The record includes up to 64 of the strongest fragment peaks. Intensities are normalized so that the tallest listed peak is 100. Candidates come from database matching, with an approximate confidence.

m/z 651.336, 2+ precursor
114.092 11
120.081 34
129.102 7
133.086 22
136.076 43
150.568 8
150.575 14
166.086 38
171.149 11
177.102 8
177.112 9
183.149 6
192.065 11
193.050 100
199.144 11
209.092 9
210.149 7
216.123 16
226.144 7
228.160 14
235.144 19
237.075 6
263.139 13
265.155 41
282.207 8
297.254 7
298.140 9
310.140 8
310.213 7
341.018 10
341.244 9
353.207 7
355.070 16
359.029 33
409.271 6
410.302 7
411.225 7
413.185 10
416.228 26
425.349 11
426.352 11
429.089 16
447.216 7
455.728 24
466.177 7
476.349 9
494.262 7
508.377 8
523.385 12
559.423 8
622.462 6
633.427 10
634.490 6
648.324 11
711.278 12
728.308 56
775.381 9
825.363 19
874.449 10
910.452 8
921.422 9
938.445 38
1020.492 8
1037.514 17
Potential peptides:
* VYFGM[Oxidation]NPIVVF (0.99)
Formula: C64H92N12O15S
Explained intensity: 39%
Bond coverage: 6 of 10
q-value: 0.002
Source protein: Cytochrome P450 2C8 (CYP2C8, P10632)
Position in protein: 67-77
Taxon: Homo sapiens
Observed mass: 1300.657 Da
Stretches of unproven order: V1-Y2, F3-N6
What each peak is: 120.081 F immonium, 136.076 Y immonium, 166.086 y1, 235.144 a2, 263.139 b2, 265.155 y2, 310.213 PIV internal, 466.177 FGM[Oxidation]N internal, 711.278 b6-NH3, 728.308 b6, 825.363 b7, 874.449 b8-CH4SO, 910.452 a8, 921.422 b8-NH3, 938.445 b8, 1020.492 b9-NH3, 1037.514 b9

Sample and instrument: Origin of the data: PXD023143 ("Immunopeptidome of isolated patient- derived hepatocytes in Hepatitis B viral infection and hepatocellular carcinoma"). The material is from Homo sapiens. Take into account that no protease digestion was applied to these peptides. How were the spectra acquired? On Orbitrap Fusion Lumos, using HCD.